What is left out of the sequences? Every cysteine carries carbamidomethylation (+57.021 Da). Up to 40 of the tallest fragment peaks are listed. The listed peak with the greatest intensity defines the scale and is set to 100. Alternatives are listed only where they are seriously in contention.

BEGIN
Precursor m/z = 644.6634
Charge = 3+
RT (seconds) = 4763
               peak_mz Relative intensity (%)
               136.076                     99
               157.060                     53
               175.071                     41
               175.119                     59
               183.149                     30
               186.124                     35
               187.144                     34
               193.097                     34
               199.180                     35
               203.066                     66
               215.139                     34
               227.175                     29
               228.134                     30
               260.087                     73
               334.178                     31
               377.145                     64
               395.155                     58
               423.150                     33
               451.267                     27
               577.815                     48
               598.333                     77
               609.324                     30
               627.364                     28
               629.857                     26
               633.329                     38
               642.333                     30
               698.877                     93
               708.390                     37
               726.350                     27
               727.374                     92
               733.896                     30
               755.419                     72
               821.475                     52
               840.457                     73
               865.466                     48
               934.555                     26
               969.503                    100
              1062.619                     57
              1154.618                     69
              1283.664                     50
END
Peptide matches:
* SDGYILEGKELEFYLR | 0.99
Mods: none
Calculated mass: 1930.9676 Da
Order taken from the database: S1-D2, G8-K9, Y14-L15
Fragment matches:
175.119: y1
451.267: y3
598.333: y4
727.374: y5
840.457: y6
969.503: y7
1154.618: y9
577.815: y9++
1283.664: y10
642.333: y10++
698.877: y11++
755.419: y12++
865.466: y14++
203.066: b2
260.087: b3
423.150: b4
633.329: y10-H2O++
175.071: a2
395.155: a4
186.124: internal-GK
199.180: internal-IL-CO
227.175: internal-IL
334.178: internal-GYI
136.076: Imm-Y

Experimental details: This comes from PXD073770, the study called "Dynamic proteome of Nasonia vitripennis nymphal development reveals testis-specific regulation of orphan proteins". This sample is of Nasonia vitripennis origin. Protein cleavage by trypsin. MS used: Q Exactive HF.